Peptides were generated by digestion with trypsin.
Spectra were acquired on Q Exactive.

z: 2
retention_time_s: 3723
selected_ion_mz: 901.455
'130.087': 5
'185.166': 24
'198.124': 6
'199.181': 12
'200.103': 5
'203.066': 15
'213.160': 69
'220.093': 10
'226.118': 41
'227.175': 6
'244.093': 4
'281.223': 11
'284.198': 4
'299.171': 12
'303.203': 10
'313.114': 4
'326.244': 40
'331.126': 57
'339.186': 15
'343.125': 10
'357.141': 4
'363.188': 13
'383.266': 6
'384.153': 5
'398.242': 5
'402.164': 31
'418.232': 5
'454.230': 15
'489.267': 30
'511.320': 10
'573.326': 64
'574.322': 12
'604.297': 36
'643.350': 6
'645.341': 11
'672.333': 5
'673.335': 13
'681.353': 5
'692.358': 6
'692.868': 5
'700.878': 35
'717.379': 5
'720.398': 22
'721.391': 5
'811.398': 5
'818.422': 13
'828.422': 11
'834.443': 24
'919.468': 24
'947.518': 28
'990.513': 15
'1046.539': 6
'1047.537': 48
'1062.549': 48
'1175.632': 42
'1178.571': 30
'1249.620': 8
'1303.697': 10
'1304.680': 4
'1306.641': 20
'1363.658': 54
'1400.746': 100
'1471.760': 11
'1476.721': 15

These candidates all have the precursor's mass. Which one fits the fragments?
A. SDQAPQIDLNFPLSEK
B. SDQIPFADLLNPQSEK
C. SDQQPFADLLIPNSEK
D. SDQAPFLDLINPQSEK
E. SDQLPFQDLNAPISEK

Candidate A. Count of matched b and y ions: 13 for A, 4 for B, 4 for C, 8 for D and 5 for E.

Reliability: confident, 99%
Fragment matches:
y1-NH3	130.087
PQ-CO internal	198.124
QA internal	200.103
b2	203.066
PQ internal	226.118
DQ internal	244.093
b3-H2O	313.114
b3	331.126
y3	363.188
b4-H2O	384.153
b4	402.164
PQID internal	454.230
y5	573.326
y11-H2O^2	643.350
y12-NH3^2	692.358
y12^2	700.878
y6	720.398
y7	834.443
y8	947.518
y9	1062.549
y10	1175.632
y11	1303.697
y12	1400.746
Likely interfering peptide: LVILGGAMGATTLNADGVK, 2+, precursor 901.00. Ions: b2 213.160, y3 303.203, b3 326.244, y4 418.232, y5 489.267